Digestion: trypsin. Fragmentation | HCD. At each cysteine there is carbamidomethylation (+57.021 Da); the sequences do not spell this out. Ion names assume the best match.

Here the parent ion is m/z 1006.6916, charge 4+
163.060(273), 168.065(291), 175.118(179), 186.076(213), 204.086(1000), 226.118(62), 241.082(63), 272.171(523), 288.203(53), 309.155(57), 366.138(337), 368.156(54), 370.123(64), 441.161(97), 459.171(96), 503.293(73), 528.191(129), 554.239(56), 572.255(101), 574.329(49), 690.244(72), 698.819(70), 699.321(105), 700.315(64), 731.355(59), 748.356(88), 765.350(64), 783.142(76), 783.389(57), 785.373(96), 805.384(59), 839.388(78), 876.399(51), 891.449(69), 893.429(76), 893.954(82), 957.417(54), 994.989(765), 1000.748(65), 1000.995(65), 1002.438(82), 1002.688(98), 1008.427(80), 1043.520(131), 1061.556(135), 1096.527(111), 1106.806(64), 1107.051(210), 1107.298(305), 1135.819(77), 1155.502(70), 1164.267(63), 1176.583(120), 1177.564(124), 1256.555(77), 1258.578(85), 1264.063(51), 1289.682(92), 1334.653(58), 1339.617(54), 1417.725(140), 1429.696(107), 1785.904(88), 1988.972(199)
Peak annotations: [(175.12, "y(1)"), (572.26, "b(5)"), (1002.69, "precursor-NH3++++ M+1"), (1002.44, "precursor-NH3++++"), (1008.43, "y(8)"), (1256.56, "y(10)"), (893.43, "y(7)"), (1155.50, "y(9)"), (765.35, "y(6)"), (554.24, "b(5)-H2O"), (876.40, "y(7)-NH3")]
Ranking:
1) M(+15.99)TVSHLWFDNHIHTADTTEDQSGQTFDQSSETWR (prob. 60%)
Measured neutral mass: 4022.737 Da